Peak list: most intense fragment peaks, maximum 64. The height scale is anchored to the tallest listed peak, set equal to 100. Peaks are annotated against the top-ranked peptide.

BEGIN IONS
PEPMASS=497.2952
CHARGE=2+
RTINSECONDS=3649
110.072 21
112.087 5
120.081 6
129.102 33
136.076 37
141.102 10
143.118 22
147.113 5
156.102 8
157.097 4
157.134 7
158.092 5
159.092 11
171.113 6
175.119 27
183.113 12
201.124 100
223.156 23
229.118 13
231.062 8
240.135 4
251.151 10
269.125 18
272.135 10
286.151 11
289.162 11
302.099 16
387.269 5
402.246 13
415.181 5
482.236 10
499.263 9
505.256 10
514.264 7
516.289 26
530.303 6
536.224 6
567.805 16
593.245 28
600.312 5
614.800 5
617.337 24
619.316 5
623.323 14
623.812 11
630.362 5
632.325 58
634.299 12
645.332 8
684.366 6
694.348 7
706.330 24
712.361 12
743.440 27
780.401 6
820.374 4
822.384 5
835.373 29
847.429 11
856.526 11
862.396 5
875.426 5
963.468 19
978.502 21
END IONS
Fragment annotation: y1 +R at 175.119 | y3 +VL at 387.269 | y5 +QD at 630.362 | y6 +I at 743.440 | y7 +I at 856.526 | b2 +HI at 251.151 | y1-NH3 at 158.092 | a2 at 223.156 | H immonium at 110.072 | R-NH3 immonium at 112.087
Proposed sequence: HIIQDVLR
Probability: 0.90
Calculated monoisotopic mass: 992.5767 Da | Explained intensity: 15% | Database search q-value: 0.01 | Protein match: AP-2 complex subunit alpha (DPMN_008037, A0A9D4MXL7) | Neutral mass: 992.576 Da

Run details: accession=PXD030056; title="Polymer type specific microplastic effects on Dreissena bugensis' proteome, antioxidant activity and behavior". The sample derives from Dreissena rostriformis bugensis. Experimental condition: material: digestive gland. Enzyme: trypsin. The data come from Q Exactive HF-X.